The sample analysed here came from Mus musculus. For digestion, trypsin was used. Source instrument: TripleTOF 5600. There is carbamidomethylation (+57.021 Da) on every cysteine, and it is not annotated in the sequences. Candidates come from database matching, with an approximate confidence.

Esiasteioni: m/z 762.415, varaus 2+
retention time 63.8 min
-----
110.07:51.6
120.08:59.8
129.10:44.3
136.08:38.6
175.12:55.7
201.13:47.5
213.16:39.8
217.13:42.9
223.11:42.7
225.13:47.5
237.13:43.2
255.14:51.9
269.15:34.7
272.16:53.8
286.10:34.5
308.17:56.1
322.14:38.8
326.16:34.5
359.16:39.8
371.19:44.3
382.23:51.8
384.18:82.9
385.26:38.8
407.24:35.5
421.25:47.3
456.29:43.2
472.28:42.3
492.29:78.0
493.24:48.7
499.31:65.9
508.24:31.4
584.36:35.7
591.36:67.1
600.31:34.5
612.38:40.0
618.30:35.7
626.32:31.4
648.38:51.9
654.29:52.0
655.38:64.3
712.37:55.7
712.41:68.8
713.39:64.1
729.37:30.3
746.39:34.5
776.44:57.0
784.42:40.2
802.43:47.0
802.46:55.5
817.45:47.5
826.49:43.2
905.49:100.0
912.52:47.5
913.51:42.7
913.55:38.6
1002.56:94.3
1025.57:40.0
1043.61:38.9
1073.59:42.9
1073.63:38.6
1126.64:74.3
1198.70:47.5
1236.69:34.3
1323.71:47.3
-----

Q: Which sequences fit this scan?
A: VTSYASLFAQALPR - 99%

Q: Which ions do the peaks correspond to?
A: 120.08 -> immonium F; 175.12 -> y1; 201.13 -> b2; 385.26 -> y3; 456.29 -> y4; 584.36 -> y5; 655.38 -> y6; 802.46 -> y7; 1002.56 -> y9; 1073.59 -> y10; 1236.69 -> y11; 1323.71 -> y12

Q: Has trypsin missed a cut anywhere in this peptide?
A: No.

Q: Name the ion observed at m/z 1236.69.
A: m/z 1236.69 is assigned as y11, that is, the last 11 residues (YASLFAQALPR), charge 1+.

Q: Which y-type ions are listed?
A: y1, y3, y4, y5, y6, y7, y9, y10, y11 and y12.